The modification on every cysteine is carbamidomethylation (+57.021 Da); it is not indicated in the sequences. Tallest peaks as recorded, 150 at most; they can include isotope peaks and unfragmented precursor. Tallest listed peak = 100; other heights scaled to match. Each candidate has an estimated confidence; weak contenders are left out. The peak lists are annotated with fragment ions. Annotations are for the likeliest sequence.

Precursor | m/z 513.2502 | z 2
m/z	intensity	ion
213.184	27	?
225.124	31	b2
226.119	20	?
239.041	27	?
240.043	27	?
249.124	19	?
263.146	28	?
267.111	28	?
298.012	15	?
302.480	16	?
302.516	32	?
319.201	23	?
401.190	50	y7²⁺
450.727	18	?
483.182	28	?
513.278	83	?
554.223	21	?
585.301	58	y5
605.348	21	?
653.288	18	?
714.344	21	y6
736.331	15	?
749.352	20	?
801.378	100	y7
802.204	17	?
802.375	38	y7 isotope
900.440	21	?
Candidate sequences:
  (pyro)-QLSEEPSPR (good, 90%)
Calculated mass: 1024.4825 Da
Precursor mass error: +3.2 ppm
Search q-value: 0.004
Protein's organism: Homo sapiens
Order taken from the database: Q1-L2, E5-R9

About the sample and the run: Sampled organism(s): Homo sapiens. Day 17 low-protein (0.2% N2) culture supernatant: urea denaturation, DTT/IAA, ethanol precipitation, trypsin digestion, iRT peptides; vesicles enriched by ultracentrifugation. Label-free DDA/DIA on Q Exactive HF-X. Sample details: method: label-free LC-MS/MS, Q Exactive HF-X. The peptides come from proteins digested with trypsin. Peptide fragmentation: HCD.